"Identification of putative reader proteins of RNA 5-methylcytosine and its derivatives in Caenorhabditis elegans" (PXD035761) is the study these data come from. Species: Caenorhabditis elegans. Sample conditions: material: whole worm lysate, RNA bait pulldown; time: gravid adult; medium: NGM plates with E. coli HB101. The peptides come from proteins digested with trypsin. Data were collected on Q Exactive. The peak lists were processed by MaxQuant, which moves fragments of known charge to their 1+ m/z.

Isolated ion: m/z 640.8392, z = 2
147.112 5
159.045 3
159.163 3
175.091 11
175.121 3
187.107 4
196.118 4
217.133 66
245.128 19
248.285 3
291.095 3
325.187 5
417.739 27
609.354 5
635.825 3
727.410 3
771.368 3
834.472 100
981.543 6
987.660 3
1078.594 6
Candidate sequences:
#1 MAPFPQVISYK	99%
Elemental formula: C61H93N13O15S; Monoisotopic mass: 1279.6635 Da; Error: +0.3 ppm; Explained intensity: 88%; Cleavages seen: 5 of 10; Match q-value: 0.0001; Taxon: Caenorhabditis elegans; Observed mass: 1279.664 Da
Matched peaks: y1 (147.112) | y5 (609.354) | y7 (834.472) | y7^2+ (417.739) | y8 (981.543) | y9 (1078.594) | a2 (175.091) | int. PF-CO (217.133) | int. PF (245.128) | int. PQV (325.187)